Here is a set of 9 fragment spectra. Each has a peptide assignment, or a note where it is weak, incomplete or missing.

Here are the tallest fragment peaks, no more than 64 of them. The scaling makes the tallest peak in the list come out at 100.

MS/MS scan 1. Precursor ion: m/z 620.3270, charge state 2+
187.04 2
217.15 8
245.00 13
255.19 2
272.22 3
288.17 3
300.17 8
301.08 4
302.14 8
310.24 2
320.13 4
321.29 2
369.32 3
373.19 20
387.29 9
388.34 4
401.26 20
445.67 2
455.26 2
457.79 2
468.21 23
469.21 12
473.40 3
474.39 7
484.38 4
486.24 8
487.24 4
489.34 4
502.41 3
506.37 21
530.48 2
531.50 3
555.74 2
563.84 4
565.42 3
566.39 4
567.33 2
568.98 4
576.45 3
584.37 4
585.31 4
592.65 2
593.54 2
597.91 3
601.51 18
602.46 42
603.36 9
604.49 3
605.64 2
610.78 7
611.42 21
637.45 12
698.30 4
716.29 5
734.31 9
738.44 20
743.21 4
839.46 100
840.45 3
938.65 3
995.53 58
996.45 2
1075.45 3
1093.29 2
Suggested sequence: LMGVTTMPVYK, 99%
Molecular formula: C56H94N12O15S2 | Matched intensity: 58% | Observed mass: 1238.639 Da
Fragment assignments:
ion	m/z
a2	217.15
b3	302.14
y2	310.24
a4	373.19
b4	401.26
b5-18	484.38
b5	502.41
y4	506.37
y10^2+	563.84
b6-18	585.31
b6	603.36
b6 M+1	604.49
precursor-18^2+	611.42
y5	637.45
b7-18	716.29
b7	734.31
y6	738.44
y7	839.46
y7 M+1	840.45
y8	938.65
y9	995.53
y9 M+1	996.45

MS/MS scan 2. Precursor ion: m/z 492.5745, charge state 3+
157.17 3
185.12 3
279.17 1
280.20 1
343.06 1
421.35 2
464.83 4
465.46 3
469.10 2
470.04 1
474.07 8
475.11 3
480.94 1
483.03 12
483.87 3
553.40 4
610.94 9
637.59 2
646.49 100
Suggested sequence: ALADNKPDENFNK, 90%
Molecular formula: C63H98N18O23 | Matched intensity: 73% | Observed mass: 1474.702 Da
Fragment assignments:
ion	m/z
a2	157.17
b2	185.12
y9^2+	553.40
y10^2+	610.94
y11^2+	646.49

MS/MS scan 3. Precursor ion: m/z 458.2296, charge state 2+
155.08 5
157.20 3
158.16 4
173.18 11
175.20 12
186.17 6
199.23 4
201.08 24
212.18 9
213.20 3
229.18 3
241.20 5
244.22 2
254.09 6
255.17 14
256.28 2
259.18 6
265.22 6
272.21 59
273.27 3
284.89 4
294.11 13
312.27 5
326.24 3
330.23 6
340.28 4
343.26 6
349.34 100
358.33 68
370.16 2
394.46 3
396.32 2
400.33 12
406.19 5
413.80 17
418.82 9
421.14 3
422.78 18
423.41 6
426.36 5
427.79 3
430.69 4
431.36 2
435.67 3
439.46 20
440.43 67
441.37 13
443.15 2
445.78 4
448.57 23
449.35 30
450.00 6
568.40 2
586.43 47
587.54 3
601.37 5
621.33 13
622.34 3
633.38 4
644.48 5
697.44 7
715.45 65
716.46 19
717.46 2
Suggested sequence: LDAESAGPR, 65% / another sequence or form, 35%
Observed mass: 914.445 Da
Fragment assignments:
ion	m/z
y1-18	157.20
y1-17	158.16
y1	175.20
a2 or y4^2+	201.08
b2	229.18
y2-17	255.17
y2 or a3	272.21
y3-17	312.27
y4	400.33
precursor-18^2+	449.35
b7	644.48

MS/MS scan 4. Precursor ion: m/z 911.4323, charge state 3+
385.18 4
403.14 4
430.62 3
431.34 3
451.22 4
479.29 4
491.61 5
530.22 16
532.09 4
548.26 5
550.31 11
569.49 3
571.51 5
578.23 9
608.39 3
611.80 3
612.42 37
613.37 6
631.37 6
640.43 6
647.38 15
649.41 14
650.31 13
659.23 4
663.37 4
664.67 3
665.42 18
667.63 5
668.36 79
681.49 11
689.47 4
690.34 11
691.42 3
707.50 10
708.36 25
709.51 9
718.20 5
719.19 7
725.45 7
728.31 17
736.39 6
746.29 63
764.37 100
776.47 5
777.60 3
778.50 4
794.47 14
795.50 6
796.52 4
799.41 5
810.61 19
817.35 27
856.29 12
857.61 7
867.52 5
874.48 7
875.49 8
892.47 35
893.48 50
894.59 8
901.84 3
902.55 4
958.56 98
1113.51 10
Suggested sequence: EESENEVPAQPNANIQQPADAQPQK, 90%
Molecular formula: C113H178N34O45 | Matched intensity: 40% | Observed mass: 2731.275 Da
Fragment assignments:
ion	m/z
y11^2+	612.42
y6-18	668.36
a6	690.34
b6	718.20
b14-18^2+	746.29
b7-18	799.41
y15^2+	810.61
b7	817.35
y16^2+	874.48
y18^2+	958.56
b10	1113.51

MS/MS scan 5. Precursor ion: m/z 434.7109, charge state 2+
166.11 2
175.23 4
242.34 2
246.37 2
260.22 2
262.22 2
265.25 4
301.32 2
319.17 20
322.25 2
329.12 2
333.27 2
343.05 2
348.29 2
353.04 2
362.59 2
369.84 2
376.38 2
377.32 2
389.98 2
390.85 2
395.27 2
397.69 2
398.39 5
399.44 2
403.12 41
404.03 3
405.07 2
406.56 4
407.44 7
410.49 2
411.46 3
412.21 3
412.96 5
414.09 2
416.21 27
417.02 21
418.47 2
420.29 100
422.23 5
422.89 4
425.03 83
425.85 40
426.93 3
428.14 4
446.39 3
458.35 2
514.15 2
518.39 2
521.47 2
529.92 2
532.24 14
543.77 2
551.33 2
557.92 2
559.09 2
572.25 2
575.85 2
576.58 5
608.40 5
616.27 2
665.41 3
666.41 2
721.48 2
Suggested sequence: EYGVTGSR, 99%
Molecular formula: C36H57N11O14 | Matched intensity: 29% | Observed mass: 867.407 Da
Fragment assignments:
ion	m/z
y1	175.23
a2	265.25
y3	319.17
y4	420.29
b5-18	532.24
y7-18	721.48

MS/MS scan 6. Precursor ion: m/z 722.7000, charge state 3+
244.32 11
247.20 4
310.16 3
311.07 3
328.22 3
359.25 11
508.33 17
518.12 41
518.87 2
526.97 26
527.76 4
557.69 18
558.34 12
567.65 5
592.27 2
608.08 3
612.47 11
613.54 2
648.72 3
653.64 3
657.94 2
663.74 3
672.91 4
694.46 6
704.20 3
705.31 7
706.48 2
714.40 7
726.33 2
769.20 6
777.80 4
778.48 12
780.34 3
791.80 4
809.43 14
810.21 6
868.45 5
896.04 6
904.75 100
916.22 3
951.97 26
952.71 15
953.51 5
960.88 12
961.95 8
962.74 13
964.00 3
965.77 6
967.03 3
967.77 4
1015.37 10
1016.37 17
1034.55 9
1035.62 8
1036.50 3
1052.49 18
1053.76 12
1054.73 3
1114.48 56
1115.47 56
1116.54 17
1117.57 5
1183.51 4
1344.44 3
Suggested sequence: VM(ox)PYFDFVVPTELPGVDPK, 90%
Molecular formula: C103H152N20O29S | Matched intensity: 47% | Observed mass: 2165.078 Da
Fragment assignments:
ion	m/z
y2	244.32
b2	247.20
y3	359.25
b8^2+	508.33
y10^2+	526.97
b9^2+	557.69
y6	612.47
y6 M+1	613.54
b16^2+	904.75
b7	916.22
y17-17^2+ or y17-18^2+	951.97
y17^2+	960.88
b8	1015.37
y10	1052.49
b9	1114.48

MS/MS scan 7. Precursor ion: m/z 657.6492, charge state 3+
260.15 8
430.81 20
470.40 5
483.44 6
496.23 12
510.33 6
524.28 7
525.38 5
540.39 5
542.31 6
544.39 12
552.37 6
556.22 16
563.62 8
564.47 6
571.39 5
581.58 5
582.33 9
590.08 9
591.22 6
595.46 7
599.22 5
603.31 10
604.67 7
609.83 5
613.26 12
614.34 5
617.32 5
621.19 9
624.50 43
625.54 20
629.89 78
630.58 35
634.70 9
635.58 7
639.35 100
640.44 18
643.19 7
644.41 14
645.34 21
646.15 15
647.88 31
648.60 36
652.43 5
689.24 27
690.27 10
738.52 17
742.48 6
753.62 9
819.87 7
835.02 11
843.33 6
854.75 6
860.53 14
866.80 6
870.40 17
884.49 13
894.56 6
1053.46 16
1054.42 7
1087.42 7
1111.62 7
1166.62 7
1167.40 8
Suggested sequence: GQVTNM(ox)GAVNVMTGVYTGR, 65% / GQVTNMGAVNVM(ox)TGVYTGR, 25%
Observed mass: 1969.926 Da
Fragment assignments for the first candidate:
ion	m/z
y4	496.23
b11^2+	544.39
y5	595.46
b12^2+	609.83
y12^2+	634.70
y6	652.43
b14^2+	689.24
b15^2+	738.52
y7	753.62
b16^2+	819.87
y16-18^2+	835.02
b17^2+	870.40
y8	884.49
b11	1087.42

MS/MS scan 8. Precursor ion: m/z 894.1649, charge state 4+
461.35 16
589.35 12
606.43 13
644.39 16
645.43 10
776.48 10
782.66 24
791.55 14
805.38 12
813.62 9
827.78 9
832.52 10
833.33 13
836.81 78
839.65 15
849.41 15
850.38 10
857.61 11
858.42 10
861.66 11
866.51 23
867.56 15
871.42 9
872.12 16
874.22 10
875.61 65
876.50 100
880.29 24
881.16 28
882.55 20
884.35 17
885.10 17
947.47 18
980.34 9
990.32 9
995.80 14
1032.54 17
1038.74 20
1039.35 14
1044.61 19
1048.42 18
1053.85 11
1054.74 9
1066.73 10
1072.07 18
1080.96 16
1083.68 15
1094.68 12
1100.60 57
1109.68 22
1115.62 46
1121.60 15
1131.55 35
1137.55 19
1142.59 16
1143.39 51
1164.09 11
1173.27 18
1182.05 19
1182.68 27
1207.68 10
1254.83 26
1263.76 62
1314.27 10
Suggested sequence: IVIVNDENMDPDAYKELSNTTYTNDEQWQK, 90%
Molecular formula: C154H233N39O57S | Matched intensity: 21% | Observed mass: 3572.630 Da
Fragment assignments:
ion	m/z
y3	461.35
y4	589.35
y9^2+	606.43
y6	833.33
y7	947.47
y8	1048.42
b19^2+	1080.96
b20^2+	1131.55
b10	1143.39
b21^2+	1182.05
b22^2+	1263.76
b23^2+	1314.27

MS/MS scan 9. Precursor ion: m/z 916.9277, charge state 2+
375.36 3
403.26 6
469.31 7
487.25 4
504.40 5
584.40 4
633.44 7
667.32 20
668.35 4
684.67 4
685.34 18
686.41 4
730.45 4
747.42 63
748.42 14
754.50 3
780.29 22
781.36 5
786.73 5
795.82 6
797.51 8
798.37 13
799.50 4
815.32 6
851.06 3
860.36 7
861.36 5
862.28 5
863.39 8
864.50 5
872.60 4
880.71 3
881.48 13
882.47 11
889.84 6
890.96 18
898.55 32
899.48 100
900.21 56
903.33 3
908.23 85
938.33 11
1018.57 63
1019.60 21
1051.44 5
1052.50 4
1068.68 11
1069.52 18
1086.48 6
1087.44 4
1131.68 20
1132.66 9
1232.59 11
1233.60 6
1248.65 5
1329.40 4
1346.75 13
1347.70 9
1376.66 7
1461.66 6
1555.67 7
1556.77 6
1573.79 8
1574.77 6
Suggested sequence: QDGADNTLTGINEEDLK, 99%
Molecular formula: C74H121N21O33 | Matched intensity: 69% | Observed mass: 1831.841 Da
Fragment assignments:
ion	m/z
y3	375.36
b5-18	469.31
y4	504.40
b6-17	584.40
y5	633.44
b7-17	685.34
b7-17 M+1	686.41
y6-17	730.45
y6	747.42
y6 M+1	748.42
b8-18	797.51
b8-17	798.37
b8-17 M+1	799.50
b8	815.32
y7	860.36
b9-18	898.55
b9-17 or y8-18	899.48
precursor-18^2+	908.23
y9	1018.57
y9 M+1	1019.60
b11-18	1068.68
b11-17	1069.52
b11	1086.48
b11 M+1	1087.44
y10	1131.68
y10 M+1	1132.66
y11	1232.59
y11 M+1	1233.60
y12	1346.75
y12 M+1	1347.70
b15-18	1555.67
b15	1573.79
b15 M+1	1574.77

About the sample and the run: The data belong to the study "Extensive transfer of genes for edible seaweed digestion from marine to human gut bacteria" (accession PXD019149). Biological source: Bacteroides thetaiotaomicron. Proteolysis was carried out with trypsin. The data come from LTQ Orbitrap Classic. MS2 resolution: low (0.5 m/z tolerance).